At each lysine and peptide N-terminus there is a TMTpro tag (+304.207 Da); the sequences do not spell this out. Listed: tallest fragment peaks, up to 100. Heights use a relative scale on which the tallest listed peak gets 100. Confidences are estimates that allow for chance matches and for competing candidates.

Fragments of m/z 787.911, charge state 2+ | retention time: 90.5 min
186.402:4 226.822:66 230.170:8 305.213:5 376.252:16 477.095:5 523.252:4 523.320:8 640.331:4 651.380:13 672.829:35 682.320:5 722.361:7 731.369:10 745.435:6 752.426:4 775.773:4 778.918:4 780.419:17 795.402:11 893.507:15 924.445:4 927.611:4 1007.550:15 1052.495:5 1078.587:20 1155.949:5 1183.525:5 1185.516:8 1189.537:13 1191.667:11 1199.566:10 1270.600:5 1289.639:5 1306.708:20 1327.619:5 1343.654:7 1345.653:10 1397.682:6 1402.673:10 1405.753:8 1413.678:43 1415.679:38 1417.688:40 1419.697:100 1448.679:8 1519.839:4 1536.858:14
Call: no reliable match
Neutral mass: 1573.807 Da

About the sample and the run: Peptides were produced with trypsin as the protease. Acquisition was done on Orbitrap Fusion Lumos.